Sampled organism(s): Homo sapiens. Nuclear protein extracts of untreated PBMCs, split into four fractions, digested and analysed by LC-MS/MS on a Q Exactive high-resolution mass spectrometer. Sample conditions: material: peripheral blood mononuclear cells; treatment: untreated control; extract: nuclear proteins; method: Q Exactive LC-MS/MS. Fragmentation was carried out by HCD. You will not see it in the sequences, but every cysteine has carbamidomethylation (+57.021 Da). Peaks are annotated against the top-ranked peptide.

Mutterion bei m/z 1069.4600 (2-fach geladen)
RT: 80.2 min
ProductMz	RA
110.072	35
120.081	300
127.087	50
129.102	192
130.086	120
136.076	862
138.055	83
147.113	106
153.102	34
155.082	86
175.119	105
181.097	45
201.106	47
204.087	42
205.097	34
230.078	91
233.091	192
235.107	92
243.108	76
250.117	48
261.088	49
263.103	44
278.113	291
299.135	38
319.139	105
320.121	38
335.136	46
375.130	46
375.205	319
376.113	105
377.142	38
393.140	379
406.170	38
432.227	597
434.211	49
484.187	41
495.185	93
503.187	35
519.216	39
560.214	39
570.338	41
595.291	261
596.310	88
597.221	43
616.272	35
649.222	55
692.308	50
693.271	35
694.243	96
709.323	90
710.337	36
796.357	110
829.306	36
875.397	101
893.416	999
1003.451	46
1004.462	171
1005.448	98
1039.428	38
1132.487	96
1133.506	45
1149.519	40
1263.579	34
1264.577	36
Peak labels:
147.113 y1
375.205 y3
432.227 y4
595.291 y5
796.357 y7
893.416 y8
1263.579 y11
278.113 b2
393.140 b3
129.102 y1-H2O
130.086 y1-NH3
692.308 y6-NH3
261.088 b2-NH3
375.130 b3-H2O
376.113 b3-NH3
694.243 b6-NH3
250.117 a2
127.087 GP-CO internal
155.082 GP internal
205.097 FG internal
230.078 ND internal
235.107 DF-CO internal
243.108 NQ internal
263.103 DF internal
299.135 PSN internal
319.139 FGN internal
320.121 DFG internal
335.136 GNY internal
377.142 NDF internal
406.170 YNQ internal
519.216 PSNYG internal
616.272 PSNYGP internal
120.081 imm(F)
136.076 imm(Y)
1264.577 y11 isotope
Proposed peptides:
  YNDFGNYNQQPSNYGPMK as its M+1 isotope [highly likely]
Calculated mass: 2135.9007 Da; Matched intensity: 76%; Backbone bonds with an ion: 9 of 17; Neutral mass: 2136.905 Da (M+1 peak); Order taken from the database: Y1-N2, F4-Y7, N8-Q10, S12-N13, P16-M17